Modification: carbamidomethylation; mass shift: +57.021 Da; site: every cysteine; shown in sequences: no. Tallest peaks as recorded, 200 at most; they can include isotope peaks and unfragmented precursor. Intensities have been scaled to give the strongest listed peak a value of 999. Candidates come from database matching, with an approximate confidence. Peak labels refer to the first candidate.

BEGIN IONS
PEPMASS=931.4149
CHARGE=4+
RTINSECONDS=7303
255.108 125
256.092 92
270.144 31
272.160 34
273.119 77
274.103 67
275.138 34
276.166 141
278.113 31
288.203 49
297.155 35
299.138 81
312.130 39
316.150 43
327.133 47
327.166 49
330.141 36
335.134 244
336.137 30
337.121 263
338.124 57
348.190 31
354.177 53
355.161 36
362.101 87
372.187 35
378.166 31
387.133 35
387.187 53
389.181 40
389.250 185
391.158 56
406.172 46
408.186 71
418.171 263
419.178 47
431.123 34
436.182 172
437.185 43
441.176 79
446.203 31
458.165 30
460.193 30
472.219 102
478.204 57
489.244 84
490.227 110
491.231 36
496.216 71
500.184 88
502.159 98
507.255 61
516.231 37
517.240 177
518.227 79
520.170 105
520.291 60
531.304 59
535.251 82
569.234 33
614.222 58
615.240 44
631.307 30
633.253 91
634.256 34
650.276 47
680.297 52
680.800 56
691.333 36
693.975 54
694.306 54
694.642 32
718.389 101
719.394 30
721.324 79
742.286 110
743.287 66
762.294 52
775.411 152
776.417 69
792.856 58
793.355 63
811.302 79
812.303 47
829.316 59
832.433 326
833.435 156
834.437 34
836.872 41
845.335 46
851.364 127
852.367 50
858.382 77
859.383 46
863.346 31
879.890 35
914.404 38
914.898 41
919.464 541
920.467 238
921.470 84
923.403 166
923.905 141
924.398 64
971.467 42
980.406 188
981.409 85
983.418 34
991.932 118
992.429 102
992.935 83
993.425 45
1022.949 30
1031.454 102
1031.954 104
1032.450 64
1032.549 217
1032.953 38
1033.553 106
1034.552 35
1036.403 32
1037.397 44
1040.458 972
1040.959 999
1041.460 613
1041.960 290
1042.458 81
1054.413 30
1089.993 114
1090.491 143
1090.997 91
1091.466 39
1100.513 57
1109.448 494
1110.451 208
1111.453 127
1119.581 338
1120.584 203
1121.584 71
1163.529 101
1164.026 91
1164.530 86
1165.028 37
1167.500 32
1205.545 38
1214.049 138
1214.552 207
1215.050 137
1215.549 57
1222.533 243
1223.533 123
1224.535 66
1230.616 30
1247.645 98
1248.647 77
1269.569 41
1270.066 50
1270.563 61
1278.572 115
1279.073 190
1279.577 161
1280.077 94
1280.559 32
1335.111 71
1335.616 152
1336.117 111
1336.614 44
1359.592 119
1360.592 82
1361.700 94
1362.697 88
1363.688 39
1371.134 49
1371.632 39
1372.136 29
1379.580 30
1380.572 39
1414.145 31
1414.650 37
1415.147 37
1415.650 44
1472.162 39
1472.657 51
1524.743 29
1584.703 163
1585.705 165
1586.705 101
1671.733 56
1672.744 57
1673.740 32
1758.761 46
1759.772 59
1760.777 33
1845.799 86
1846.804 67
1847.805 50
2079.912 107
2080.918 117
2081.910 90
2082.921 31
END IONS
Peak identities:
y2: 288.203
y4: 531.304
y5: 691.333
y6: 851.364
y7: 980.406
y8: 1109.448
y9: 1222.533
y10: 1359.592
y10²⁺: 680.297
y12: 1584.703
y12²⁺: 792.856
y13: 1671.733
y14: 1758.761
y14²⁺: 879.890
y15: 1845.799
y15²⁺: 923.403
y16²⁺: 991.932
y17: 2079.912
y17²⁺: 1040.458
y17³⁺: 693.975
y18²⁺: 1089.993
y19²⁺: 1163.529
y20²⁺: 1214.049
y21²⁺: 1278.572
y22²⁺: 1335.111
y24²⁺: 1414.145
b3: 335.134
b4: 436.182
b5: 535.251
b6: 650.276
b10: 1054.413
b11: 1167.500
y15-H2O²⁺: 914.404
y16-NH3²⁺: 983.418
y17-H2O²⁺: 1031.454
y20-NH3²⁺: 1205.545
y21-H2O²⁺: 1269.569
b4-H2O: 418.171
b5-H2O: 517.240
b5-NH3: 518.227
b6-NH3: 633.253
b10-H2O: 1036.403
b13-H2O: 1379.580
b13-NH3: 1380.572
a4: 408.186
a5: 507.255
int GNT-H2O: 255.108
int DSA-H2O: 256.092
int SAL: 272.160
int GNT: 273.119
int DSA: 274.103
int HSS: 312.130
int TVD: 316.150
int TFV: 348.190
int DMD: 362.101
int GNTV: 372.187
int ETF: 378.166
int DSAL: 387.187
int PHSSS: 496.216
b3 iso1: 336.137
b4-H2O iso1: 419.178
b4 iso1: 437.185
b6-NH3 iso1: 634.256
y10²⁺ iso1: 680.800
y17³⁺ iso1: 694.306
y17³⁺ iso2: 694.642
y12²⁺ iso1: 793.355
y6 iso1: 852.367
y15-H2O²⁺ iso1: 914.898
y15²⁺ iso1: 923.905
y7 iso1: 981.409
y16²⁺ iso1: 992.429
y16²⁺ iso2: 992.935
y17-H2O²⁺ iso1: 1031.954
y17-H2O²⁺ iso2: 1032.450
y17-H2O²⁺ iso3: 1032.953
y17²⁺ iso1: 1040.959
y17²⁺ iso2: 1041.460
y17²⁺ iso3: 1041.960
y18²⁺ iso1: 1090.491
y18²⁺ iso2: 1090.997
y8 iso1: 1110.451
y8 iso2: 1111.453
y19²⁺ iso1: 1164.026
y19²⁺ iso2: 1164.530
y19²⁺ iso3: 1165.028
y20²⁺ iso1: 1214.552
y20²⁺ iso2: 1215.050
y20²⁺ iso3: 1215.549
y9 iso1: 1223.533
y9 iso2: 1224.535
y21-H2O²⁺ iso1: 1270.066
y21-H2O²⁺ iso2: 1270.563
y21²⁺ iso1: 1279.073
y21²⁺ iso2: 1279.577
y21²⁺ iso3: 1280.077
y22²⁺ iso1: 1335.616
y22²⁺ iso2: 1336.117
y22²⁺ iso3: 1336.614
y10 iso1: 1360.592
y24²⁺ iso1: 1414.650
y24²⁺ iso2: 1415.147
y24²⁺ iso3: 1415.650
y12 iso1: 1585.705
y12 iso2: 1586.705
y13 iso1: 1672.744
y13 iso2: 1673.740
y14 iso1: 1759.772
y14 iso2: 1760.777
y15 iso1: 1846.804
y15 iso2: 1847.805
y17 iso1: 2080.918
y17 iso2: 2081.910
y17 iso3: 2082.921
Peptide candidates:
  YGNTVDMDSALETFVPHSSSPQHIEECCGWLR	99%
Formula: C159H236N44O54S3
Error: +1.9 ppm
Matched intensity: 64%
Backbone bonds with an ion: 24 of 31
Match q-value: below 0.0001
Protein match: Glycogen debranching enzyme (agla, A0A8C4DB78)
Organism: Dicentrarchus labrax
Observed mass: 3721.630 Da

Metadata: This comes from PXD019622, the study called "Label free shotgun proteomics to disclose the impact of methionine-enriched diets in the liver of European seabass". Species of origin: Dicentrarchus labrax. Experimental condition: material: liver; time: 85 days of feeding. Proteins were proteolysed with trypsin. Instrument | Q Exactive.